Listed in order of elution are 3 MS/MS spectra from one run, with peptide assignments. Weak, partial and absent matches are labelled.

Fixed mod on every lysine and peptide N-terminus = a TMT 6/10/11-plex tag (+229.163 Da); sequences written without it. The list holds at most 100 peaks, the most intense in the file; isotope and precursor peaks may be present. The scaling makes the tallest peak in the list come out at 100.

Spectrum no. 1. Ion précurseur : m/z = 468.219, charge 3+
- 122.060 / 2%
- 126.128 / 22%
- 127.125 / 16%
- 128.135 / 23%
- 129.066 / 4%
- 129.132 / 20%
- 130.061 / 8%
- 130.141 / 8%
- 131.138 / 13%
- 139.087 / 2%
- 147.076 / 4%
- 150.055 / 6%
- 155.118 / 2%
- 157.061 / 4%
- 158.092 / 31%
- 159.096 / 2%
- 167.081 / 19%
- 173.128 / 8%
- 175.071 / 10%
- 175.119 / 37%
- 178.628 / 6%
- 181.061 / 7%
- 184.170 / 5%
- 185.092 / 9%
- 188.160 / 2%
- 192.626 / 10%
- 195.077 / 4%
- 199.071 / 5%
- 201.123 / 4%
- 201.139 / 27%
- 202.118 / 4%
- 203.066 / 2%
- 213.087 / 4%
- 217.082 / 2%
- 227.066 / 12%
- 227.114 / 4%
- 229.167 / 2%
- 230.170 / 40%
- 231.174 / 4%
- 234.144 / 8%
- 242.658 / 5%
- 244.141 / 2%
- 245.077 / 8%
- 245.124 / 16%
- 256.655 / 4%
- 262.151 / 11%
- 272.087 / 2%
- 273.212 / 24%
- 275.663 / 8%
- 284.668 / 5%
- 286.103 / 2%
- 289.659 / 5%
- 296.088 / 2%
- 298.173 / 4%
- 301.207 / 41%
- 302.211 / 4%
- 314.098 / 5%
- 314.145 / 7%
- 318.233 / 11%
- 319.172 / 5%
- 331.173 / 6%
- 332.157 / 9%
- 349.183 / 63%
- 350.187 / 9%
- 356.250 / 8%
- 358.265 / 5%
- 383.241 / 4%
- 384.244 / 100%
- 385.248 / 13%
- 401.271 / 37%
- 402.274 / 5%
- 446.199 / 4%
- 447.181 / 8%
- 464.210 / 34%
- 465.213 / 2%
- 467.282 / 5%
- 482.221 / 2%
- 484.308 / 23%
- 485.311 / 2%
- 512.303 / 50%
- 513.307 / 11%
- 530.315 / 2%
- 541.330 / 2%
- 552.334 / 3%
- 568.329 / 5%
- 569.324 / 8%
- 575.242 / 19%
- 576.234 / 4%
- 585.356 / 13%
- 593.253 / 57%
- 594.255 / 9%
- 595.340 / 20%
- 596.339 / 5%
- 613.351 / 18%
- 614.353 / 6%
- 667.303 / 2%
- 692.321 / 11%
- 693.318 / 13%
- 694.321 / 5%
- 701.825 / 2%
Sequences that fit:
#1 AT[+79.9663]QTVEDSSR (prob. 98%)
PTMs: phosphorylation on T2; Matched intensity: 70%; Bonds covered: 8 of 9; From protein: Photosystem II reaction center protein H (psbH, P56780); Residues: 2-11; Order taken from the database: Q3-T4
Labelled peaks: 384.244 b(2)-H3PO4 | 349.183 y(3) | 593.253 y(5) | 512.303 b(3)-H3PO4 | 301.207 b(1) | 230.170 whole tag | 175.119 y(1) | 464.210 y(4) | 158.092 y(1)-NH3 | 273.212 a(1) | 128.135 tag reporter | 126.128 tag reporter | 129.132 tag reporter | 575.242 y(5)-H2O | 613.351 b(4)-H3PO4 | 127.125 tag reporter | 245.124 y(2)-NH3 | 693.318 b(4)-H2O | 385.248 b(2)-H3PO4 M+1 | 131.138 tag reporter | 227.066 internal ED-H2O | 262.151 y(2) | 692.321 y(6) | 513.307 b(3)-H3PO4 M+1 | 175.071 internal SS | 350.187 y(3) M+1 | 594.255 y(5) M+1 | 332.157 y(3)-NH3 | 130.141 tag reporter | 447.181 y(4)-NH3 | 245.077 internal ED | 173.128 internal TV-CO | 331.173 y(3)-H2O | 614.353 b(4)-H3PO4 M+1 | 694.321 b(4)-H2O M+1 | 157.061 internal SS-H2O | 302.211 b(1) M+1 | 147.076 internal SS-CO | 231.174 whole tag M+1 | 446.199 y(4)-H2O | 201.123 internal TV | 465.213 y(4) M+1 | 482.221 b(2) | 217.082 internal ED-CO | 701.825 parent^2+ | 244.141 y(2)-H2O | 203.066 internal DS | 159.096 y(1)-NH3 M+1

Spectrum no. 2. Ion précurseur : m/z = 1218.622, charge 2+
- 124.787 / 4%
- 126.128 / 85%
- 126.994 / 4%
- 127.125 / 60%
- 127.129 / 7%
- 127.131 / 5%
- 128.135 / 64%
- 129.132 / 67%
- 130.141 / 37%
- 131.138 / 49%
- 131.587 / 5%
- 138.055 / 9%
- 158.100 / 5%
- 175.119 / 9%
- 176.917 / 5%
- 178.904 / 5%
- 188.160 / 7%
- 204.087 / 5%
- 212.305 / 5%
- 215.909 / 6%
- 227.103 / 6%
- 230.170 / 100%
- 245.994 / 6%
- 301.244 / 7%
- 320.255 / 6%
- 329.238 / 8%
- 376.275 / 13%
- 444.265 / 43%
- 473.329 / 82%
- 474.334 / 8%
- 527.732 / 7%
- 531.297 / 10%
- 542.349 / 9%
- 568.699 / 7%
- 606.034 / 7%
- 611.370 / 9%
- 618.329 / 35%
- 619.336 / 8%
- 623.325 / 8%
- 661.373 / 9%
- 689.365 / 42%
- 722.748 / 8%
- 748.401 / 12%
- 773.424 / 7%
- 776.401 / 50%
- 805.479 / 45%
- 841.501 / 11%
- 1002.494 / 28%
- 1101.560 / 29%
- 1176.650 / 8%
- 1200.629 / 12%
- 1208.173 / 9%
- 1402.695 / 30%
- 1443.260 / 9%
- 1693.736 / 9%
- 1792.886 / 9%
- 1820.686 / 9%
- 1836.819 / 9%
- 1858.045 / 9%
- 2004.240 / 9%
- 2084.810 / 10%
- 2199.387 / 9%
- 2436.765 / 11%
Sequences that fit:
#1 VDSSASPEVVSDLPPSS[+79.9663]PK (prob. 95%)
PTMs: phosphorylation on S17; Matched intensity: 75%; Bonds covered: 12 of 18; Order taken from the database: P7-E8, S11-D12, L13-S17
Labelled peaks: 230.170 whole tag | 126.128 tag reporter | 473.329 y(2) | 129.132 tag reporter | 128.135 tag reporter | 127.125 tag reporter | 776.401 b(6) | 131.138 tag reporter | 444.265 b(2) | 689.365 b(5) | 130.141 tag reporter | 618.329 b(4) | 1402.695 b(12) | 1101.560 b(9) | 1002.494 b(8) | 376.275 y(1) | 748.401 a(6) | 1200.629 b(10) | 531.297 b(3) | 661.373 a(5) | 542.349 y(3)-H3PO4 | 619.336 b(4) M+1 | 329.238 b(1) | 474.334 y(2) M+1 | 301.244 a(1) | 127.129 tag reporter | 227.103 internal PE | 127.131 tag reporter

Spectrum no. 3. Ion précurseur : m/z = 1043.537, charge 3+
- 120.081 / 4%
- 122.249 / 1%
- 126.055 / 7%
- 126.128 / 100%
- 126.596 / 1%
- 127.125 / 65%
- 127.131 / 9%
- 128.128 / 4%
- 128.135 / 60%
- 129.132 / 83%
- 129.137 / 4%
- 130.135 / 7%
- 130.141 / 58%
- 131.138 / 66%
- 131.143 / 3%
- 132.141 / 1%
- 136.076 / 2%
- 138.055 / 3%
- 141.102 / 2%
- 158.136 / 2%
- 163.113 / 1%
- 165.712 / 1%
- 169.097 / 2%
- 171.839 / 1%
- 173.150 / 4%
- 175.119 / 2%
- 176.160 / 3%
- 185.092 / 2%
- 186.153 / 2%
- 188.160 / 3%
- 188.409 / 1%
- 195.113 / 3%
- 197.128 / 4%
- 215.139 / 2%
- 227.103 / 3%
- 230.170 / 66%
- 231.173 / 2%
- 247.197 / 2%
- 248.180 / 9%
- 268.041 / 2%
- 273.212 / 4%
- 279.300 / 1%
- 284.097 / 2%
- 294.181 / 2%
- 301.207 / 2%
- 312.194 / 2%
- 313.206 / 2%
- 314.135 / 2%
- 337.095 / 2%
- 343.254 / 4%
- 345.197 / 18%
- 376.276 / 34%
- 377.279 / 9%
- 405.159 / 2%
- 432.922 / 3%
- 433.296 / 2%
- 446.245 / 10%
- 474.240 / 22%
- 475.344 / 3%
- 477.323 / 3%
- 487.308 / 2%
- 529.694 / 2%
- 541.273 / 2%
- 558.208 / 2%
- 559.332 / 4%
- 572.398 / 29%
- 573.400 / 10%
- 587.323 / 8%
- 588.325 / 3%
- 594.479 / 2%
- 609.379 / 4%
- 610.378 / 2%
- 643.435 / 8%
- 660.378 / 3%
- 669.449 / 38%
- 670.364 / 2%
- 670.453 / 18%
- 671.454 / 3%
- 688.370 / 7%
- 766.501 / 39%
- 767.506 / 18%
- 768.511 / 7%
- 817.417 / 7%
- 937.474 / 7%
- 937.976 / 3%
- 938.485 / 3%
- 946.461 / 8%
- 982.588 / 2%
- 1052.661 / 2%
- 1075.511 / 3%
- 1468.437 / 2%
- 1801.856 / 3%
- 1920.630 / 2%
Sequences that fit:
#1 DELTEEES[+79.9663]LSGKDYLDPPPVK (prob. 60%)
#2 DELTEEESLS[+79.9663]GKDYLDPPPVK (prob. 30%)
#3 DELTEEESLSGKDY[+79.9663]LDPPPVK (prob. 10%)
Labelled peaks for the leading candidate: 126.128 tag reporter | 129.132 tag reporter | 230.170 whole tag | 131.138 tag reporter | 127.125 tag reporter | 128.135 tag reporter | 130.141 tag reporter | 766.501 y(5) | 669.449 y(4) | 376.276 y(1) | 572.398 y(3) | 474.240 b(2) | 670.453 y(4) M+1 | 345.197 b(1) | 767.506 y(5) M+1 | 573.400 y(3) M+1 | 446.245 a(2) | 377.279 y(1) M+1 | 127.131 tag reporter | 587.323 b(3) | 946.461 b(6) | 817.417 b(5) | 768.511 y(5) M+2 | 130.135 tag reporter | 688.370 b(4) | 937.474 b(13)-H3PO4^2+ | 559.332 a(3) | 128.128 tag reporter | 197.128 internal PV | 129.137 tag reporter | 937.976 b(13)-H3PO4^2+ M+1 | 660.378 a(4) | 131.143 tag reporter | 588.325 b(3) M+1 | 475.344 y(2) | 195.113 internal PP | 938.485 b(13)-H3PO4^2+ M+2 | 671.454 y(4) M+2 | 294.181 internal PPV | 670.364 b(4)-H2O | 231.173 whole tag M+1 | 136.076 Imm-Y | 215.139 internal LT | 132.141 tag reporter M+1

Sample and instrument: organism=Arabidopsis thaliana. Thylakoid membrane proteins digested, TMT 6-plex labelled, mid-pH RPLC fractionated (24 concatenated fractions, 12 combined for Fe3+-NTA IMAC phosphopeptide enrichment); nanoLC (100 cm C18, 240 min gradient) Q Exactive HCD data-dependent acquisition. Digestion enzyme: trypsin. Instrument for these spectra: Q Exactive.